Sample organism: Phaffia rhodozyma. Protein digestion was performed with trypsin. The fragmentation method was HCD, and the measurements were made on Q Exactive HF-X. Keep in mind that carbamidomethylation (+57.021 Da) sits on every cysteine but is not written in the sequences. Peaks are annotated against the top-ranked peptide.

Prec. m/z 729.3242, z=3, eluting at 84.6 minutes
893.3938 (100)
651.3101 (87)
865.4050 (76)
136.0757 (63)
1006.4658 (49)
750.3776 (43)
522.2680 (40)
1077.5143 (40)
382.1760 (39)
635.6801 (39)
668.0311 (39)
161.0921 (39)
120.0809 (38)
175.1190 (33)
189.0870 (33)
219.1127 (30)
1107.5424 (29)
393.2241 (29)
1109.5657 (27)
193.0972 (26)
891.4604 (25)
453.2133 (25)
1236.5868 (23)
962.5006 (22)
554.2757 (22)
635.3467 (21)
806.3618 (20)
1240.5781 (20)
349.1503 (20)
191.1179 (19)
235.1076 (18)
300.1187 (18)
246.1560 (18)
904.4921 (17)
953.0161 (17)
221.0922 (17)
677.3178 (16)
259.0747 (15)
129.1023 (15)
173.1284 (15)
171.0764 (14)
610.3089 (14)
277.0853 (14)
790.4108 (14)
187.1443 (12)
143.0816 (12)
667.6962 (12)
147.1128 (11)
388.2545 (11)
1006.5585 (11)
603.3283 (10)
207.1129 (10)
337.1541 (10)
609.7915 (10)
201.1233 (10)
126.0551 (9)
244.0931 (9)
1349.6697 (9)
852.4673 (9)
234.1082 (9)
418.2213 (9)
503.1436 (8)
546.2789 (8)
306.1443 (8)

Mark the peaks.
imm F (120.0809), a2 (161.0921), b2-H2O (171.0764), y1 (175.1190), b2 (189.0870), y2 (246.1560), b3-H2O (300.1187), y3 (393.2241), y4 (522.2680), y8(2+) (554.2757), y9-H2O(2+) (609.7915), y5 (651.3101), y6 (750.3776), y7 (865.4050), y8 (1107.5424), y9 (1236.5868), y10 (1349.6697)

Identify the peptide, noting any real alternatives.
TSEM[+15.9949]EDQLEK[+114.0429]DVEEFAR
P(correct): 0.99
Close rivals: n/a
Probable second peptide in the scan: GYQFATCLEGALK [z=2] - y1 (147.1128), b2 (221.0922), b3 (349.1503), y4 (388.2545), y7 (790.4108), y8 (891.4604), y9 (962.5006), y10 (1109.5657)